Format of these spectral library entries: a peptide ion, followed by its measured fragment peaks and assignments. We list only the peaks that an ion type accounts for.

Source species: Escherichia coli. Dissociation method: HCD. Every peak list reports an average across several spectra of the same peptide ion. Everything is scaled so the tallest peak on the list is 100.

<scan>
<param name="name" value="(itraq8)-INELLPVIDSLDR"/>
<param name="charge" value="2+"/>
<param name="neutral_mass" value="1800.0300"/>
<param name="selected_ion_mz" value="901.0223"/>
<mz_array>102.056 175.120 305.212 357.181 390.303 418.297 490.266 532.341 661.386 774.474 887.554 914.503 1027.586 1140.675 1383.760</mz_array>
<intensity_array>26 100 40 12 14 63 56 15 21 25 26 45 15 13 35</intensity_array>
<assignment>"immonium E" "y1" "intact tag" "internal-NEL" "a1" "b1" "y4" "b2" "b3" "b4" "b5" "y8" "y9" "y10" "y12"</assignment>
</scan>
Chance of being right: 99%

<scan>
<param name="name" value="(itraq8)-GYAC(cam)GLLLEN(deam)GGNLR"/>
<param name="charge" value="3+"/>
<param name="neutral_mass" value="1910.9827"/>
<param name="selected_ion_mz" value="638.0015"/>
<mz_array>102.056 133.044 136.076 158.093 175.120 305.210 362.233 459.268 497.302 516.291 525.298 596.338 631.319 742.351 756.368 760.362 813.387 873.447 898.477 926.472 986.535 1039.561</mz_array>
<intensity_array>12 11 28 9 38 14 26 11 16 81 46 25 75 14 16 75 100 37 21 65 19 20</intensity_array>
<assignment>"immonium E" "immonium C(cam)" "immonium Y" "y1-NH3" "y1" "intact tag" "b1" "y4" "a2" "y5" "b2" "b3" "y6" "y7-H2O" "b4" "y7" "b5" "y8" "a6" "b6" "y9" "b7"</assignment>
</scan>
Chance of being right: 99%

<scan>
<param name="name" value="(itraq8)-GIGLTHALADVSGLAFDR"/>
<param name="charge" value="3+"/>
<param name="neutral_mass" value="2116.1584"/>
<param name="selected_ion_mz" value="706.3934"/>
<mz_array>110.073 158.093 175.121 209.106 305.213 362.236 433.265 442.272 477.790 532.341 533.338 627.364 645.428 678.360 728.465 746.476 765.397 864.468 979.490 1050.534 1163.615 1234.656</mz_array>
<intensity_array>100 3 22 6 8 6 7 20 16 14 4 4 8 3 9 16 8 9 6 10 9 7</intensity_array>
<assignment>"immonium H" "y1-NH3" "y1" "internal-HA" "intact tag" "b1" "b6-H2O++" "b6++" "b7++" "b3" "b3 isotope" "b10++" "b4" "y6" "b5-H2O" "b5" "y7" "y8" "y9" "y10" "y11" "y12"</assignment>
</scan>
Chance of being right: 99%

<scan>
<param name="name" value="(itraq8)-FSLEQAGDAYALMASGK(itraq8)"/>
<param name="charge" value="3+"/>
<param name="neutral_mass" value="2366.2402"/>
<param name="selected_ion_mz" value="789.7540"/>
<mz_array>101.072 102.056 104.054 136.077 244.095 305.211 451.319 508.342 595.375 652.400 666.413 781.444 797.459 909.502 910.529 1152.583</mz_array>
<intensity_array>20 15 11 100 15 32 49 19 24 10 23 12 11 15 10 12</intensity_array>
<assignment>"immonium Q" "immonium E" "immonium M" "immonium Y" "internal-AGD" "intact tag" "y1" "y2" "y3" "b3" "y4" "b4" "y5" "b5" "y6" "b8"</assignment>
</scan>
Chance of being right: 99%